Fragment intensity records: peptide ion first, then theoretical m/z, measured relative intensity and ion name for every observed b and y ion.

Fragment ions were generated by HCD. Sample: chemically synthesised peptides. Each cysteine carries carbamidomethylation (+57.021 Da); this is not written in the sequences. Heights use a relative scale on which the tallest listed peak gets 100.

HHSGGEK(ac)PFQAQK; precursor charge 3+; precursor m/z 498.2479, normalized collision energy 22
388.178 : 100 b7++
718.388 : 91 y6
359.698 : 37 y6++
775.348 : 20 b7
444.751 : 9 y7++
605.243 : 9 b6
621.336 : 5 y5
275.125 : 4 b2
673.815 : 4 b12++
147.113 : 3 y1
346.208 : 3 y3
436.704 : 3 b8++
474.267 : 3 y4
609.786 : 3 b11++
303.125 : 2 b6++
510.238 : 2 b9++
574.268 : 2 b10++
275.171 : 1 y2
476.200 : 1 b5
888.494 : 1 y7

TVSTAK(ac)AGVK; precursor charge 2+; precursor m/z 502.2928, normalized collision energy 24
803.462 : 100 y8
201.123 : 37 b2
716.430 : 9 y7
615.382 : 7 y6
402.235 : 6 y8++
288.155 : 4 b3
374.240 : 4 y4
544.345 : 4 y5
147.113 : 3 y1
303.203 : 1 y3
451.769 : 1 y9++

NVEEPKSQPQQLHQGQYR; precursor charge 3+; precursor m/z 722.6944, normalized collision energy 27
847.940 : 100 y14++
214.119 : 58 b2
976.982 : 50 y16++
788.380 : 31 y6
627.821 : 29 y10++
343.161 : 27 b3
651.321 : 24 y5
912.442 : 22 b8
523.262 : 19 y4
394.694 : 18 y6++
735.366 : 17 y12++
472.204 : 14 b4
901.464 : 12 y7
1254.634 : 11 y10
633.310 : 7 b11++
799.413 : 7 y13++
1029.522 : 7 y8
175.119 : 6 y1
451.236 : 6 y7++
758.381 : 6 b13++
822.410 : 5 b14++
338.182 : 3 y2
515.265 : 3 y8++
569.280 : 3 b10++
689.852 : 2 b12++
691.850 : 2 y11++
697.352 : 2 b6
1026.516 : 2 y17++
1137.553 : 2 b10
1378.696 : 2 b12
1469.724 : 2 y12
466.241 : 1 y3
784.384 : 1 b7
996.482 : 1 b17++
1157.581 : 1 y9
1382.692 : 1 y11

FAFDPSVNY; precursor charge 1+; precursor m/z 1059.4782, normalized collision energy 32
219.113 : 100 b2
579.277 : 90 y5
481.208 : 70 b4
296.124 : 42 y2
366.181 : 20 b3
395.193 : 16 y3
665.293 : 13 b6
764.361 : 12 b7
578.261 : 8 b5
482.225 : 7 y4
182.081 : 4 y1
694.304 : 4 y6
878.404 : 2 b8

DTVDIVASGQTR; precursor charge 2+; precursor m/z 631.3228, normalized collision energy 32
718.384 : 100 y7
619.316 : 79 y6
946.495 : 56 y9
431.177 : 46 b4
548.279 : 33 y5
217.082 : 28 b2
831.468 : 27 y8
461.247 : 17 y4
544.261 : 12 b5
316.150 : 10 b3
1045.564 : 9 y10
175.119 : 6 y1
276.167 : 3 y2
643.330 : 2 b6
404.225 : 1 y3

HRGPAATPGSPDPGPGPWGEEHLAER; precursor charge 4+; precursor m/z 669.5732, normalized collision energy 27
766.368 : 100 y14++
662.310 : 45 y19+++
511.248 : 38 y14+++
691.363 : 32 b7
872.408 : 26 y16++
466.738 : 25 b10++
572.778 : 25 b12++
581.941 : 24 y16+++
346.185 : 22 b7++
689.331 : 21 y12++
932.470 : 13 b10
717.842 : 12 y13++
992.961 : 12 y19++
423.222 : 10 b9++
590.316 : 8 b6
612.294 : 7 y10++
823.882 : 7 y15++
563.767 : 6 y9++
649.815 : 6 b14++
459.890 : 5 y12+++
610.952 : 5 y17+++
1144.549 : 5 b12
295.662 : 4 b6++
625.342 : 4 y5
640.805 : 4 y11++
695.992 : 4 y20+++
845.438 : 4 b9
940.448 : 4 y8
944.435 : 4 y18++
175.119 : 3 y1
294.167 : 3 b2
375.199 : 3 y3
641.303 : 3 b20+++
915.924 : 3 y17++
313.174 : 2 y5++
377.696 : 2 y6++
394.712 : 2 b8++
470.728 : 2 y8++
488.283 : 2 y4
515.265 : 2 b11++
519.279 : 2 b5
549.590 : 2 y15+++
726.853 : 2 b16++
754.384 : 2 y6
1223.580 : 2 y10
621.305 : 1 b13++
883.427 : 1 y7
1126.528 : 1 y9
1531.729 : 1 y14

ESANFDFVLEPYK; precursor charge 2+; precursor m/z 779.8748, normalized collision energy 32
407.229 : 100 y3
1010.519 : 21 y8
649.356 : 19 y5
895.492 : 16 y7
536.271 : 15 y4
310.176 : 13 y2
748.424 : 13 y6
147.113 : 11 y1
1157.588 : 11 y9
217.082 : 6 b2
1271.631 : 6 y10
402.162 : 4 b4
1342.668 : 3 y11
549.230 : 2 b5
664.257 : 1 b6

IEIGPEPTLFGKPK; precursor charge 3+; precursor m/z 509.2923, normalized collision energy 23
642.372 : 100 y12++
243.134 : 44 b2
706.893 : 34 y13++
585.830 : 33 y11++
444.271 : 13 y8++
557.319 : 13 y10++
576.350 : 8 y5
887.535 : 7 y8
639.335 : 6 b6
356.218 : 4 b3
689.434 : 4 y6
244.166 : 3 y2
429.282 : 3 y4
288.679 : 2 y5++
413.239 : 2 b4
790.482 : 2 y7
837.435 : 1 b8
950.519 : 1 b9